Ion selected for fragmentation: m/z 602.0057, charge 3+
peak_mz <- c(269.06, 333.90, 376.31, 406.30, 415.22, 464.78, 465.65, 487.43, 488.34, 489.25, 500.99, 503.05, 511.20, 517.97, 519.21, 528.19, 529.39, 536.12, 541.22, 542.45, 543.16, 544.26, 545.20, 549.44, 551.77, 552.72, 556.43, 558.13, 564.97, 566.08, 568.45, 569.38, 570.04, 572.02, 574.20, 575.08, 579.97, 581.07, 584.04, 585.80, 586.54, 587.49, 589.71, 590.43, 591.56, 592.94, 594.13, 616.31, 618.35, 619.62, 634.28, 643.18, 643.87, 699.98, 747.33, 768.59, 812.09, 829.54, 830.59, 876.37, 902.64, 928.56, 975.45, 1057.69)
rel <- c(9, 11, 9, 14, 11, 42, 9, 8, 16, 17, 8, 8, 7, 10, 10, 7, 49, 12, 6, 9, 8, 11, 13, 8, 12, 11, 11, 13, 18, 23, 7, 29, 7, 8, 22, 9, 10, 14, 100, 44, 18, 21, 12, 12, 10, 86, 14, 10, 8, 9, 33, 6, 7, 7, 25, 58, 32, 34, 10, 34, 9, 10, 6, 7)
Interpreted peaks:
ion	m/z
y2 +SY	269.06
y3 +H	406.30
y4 +L	519.21
y5 +D	634.28
y6 +L	747.33
y7 +E	876.37
y8 +V	975.45
y8 2+	488.34
y9 2+ +Y	570.04
y10 2+ +P	618.35
b3 +(+229.16)-LIL	569.38
b5 +PY	829.54
b6 +V	928.56
b6 2+	464.78
b7 +E	1057.69
b7 2+	529.39
b8 2+ +L	585.80
b9 2+ +D	643.87
b10 2+ +L	699.98
b11 2+ +H	768.59
b12 2+ +S	812.09
b5 isotope	830.59
Likeliest peptide: (+229.16)-LILPYVELDLHSY [near certain, 99%]
PTMs: a TMT 6/10/11-plex tag on the N-terminus
Calculated mass: 1803.0021 Da
Error: -3.8 ppm
Cleavages seen: 10 of 12
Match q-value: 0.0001
From protein: Isocitrate dehydrogenase [NADP] cytoplasmic (Idh1, P41562)
Observed mass: 1802.995 Da
Peptide ends: one end was not made by the enzyme
Residues whose order the peaks leave open: L1-L3

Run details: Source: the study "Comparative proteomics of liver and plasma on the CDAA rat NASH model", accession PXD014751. Sample: Rattus norvegicus. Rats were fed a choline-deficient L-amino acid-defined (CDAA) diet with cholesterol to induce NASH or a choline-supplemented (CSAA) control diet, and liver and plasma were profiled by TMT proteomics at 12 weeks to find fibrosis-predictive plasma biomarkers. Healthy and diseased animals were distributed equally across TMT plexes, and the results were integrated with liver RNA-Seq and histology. Sample conditions: strain: Han Wistar (RjHan:WI); time: 12 weeks on diet; diet: CDAA and CSAA animals mixed in one TMT plex. Protease used: trypsin. Measured on Orbitrap Fusion Lumos (CID). Fragment tolerance: 0.5 m/z.